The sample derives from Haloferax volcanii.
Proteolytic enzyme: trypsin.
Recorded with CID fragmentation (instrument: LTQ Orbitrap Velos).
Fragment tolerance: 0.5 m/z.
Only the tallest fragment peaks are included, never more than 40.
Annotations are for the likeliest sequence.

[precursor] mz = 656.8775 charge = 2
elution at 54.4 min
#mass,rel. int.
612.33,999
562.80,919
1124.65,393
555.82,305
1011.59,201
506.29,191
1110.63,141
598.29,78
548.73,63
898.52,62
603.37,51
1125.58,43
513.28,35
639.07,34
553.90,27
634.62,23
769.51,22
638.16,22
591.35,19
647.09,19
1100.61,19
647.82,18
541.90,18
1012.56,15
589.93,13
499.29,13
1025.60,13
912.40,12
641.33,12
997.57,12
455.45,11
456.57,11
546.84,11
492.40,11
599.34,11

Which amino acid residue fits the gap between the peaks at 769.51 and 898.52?
Delta = 129.01; match: glutamate (E) (residue mass 129.04).

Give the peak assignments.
[(506.29, "b(9)(2+)"), (562.80, "b(10)(2+)"), (612.33, "b(11)(2+)"), (769.51, "b(7)"), (898.52, "b(8)"), (1011.59, "b(9)"), (1012.56, "b(9) isotope"), (1124.65, "b(10)"), (1125.58, "b(10) isotope")]

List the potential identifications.
IVVDRGEELLVA
Estimated probability: 0.99